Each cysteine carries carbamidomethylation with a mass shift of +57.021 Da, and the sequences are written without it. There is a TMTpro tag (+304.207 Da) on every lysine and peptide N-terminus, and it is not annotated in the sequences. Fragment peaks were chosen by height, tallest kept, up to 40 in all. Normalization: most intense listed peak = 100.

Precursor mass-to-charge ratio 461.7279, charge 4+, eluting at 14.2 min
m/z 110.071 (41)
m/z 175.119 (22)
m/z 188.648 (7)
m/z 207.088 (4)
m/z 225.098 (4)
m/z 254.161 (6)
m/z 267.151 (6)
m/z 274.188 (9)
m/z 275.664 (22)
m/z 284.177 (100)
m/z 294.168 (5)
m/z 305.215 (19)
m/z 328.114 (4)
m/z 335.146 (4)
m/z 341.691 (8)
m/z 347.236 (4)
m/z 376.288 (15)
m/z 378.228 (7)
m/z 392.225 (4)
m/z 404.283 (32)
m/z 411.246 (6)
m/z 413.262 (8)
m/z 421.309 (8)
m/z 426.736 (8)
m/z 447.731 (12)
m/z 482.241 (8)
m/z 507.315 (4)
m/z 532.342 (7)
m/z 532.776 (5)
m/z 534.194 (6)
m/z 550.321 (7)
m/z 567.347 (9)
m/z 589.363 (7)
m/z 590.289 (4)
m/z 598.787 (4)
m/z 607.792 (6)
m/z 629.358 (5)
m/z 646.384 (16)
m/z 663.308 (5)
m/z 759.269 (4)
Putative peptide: VQGGHS[+79.9663]PDDHRVR, probability 99%
Molecular formula: C67[13C]7H120N25[15N]2O26P
Calculated mass: 1842.8811 Da
Explained intensity: 83%
Cleavages seen: 10 of 12
From protein: BCLAF1 and THRAP3 family member 3 (BCLAF3, A2AJT9)
Protein's organism: Homo sapiens
Precursor neutral mass: 1842.882 Da
Order taken from the database: P7-D8, H10-R11
Peak labels: 110.07 (H immonium), 175.12 (y1), 274.19 (y2), 275.66 (y4-NH3++), 284.18 (y4++), 294.17 (int. HR), 305.22 (cleaved tag), 328.11 (int. PDD), 341.69 (y5++), 376.29 (a1), 392.23 (b5++), 404.28 (b1), 413.26 (y3-NH3), 426.74 (b6-H3PO4++), 447.73 (y7++), 482.24 (y8-H3PO4++), 532.34 (b2), 532.78 (b8-H3PO4++), 550.32 (y4-NH3), 567.35 (y4), 589.36 (b3), 590.29 (b9-H3PO4++), 607.79 (y11-H3PO4++), 629.36 (b4-NH3), 646.38 (b4)

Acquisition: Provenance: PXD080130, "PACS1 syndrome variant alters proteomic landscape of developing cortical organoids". The sample was obtained from Homo sapiens. Recorded for this sample: material: cortical organoids. Proteins were subjected to digestion with trypsin. The peptide ions were fragmented by HCD; the mass spectrometer was Orbitrap Fusion Lumos.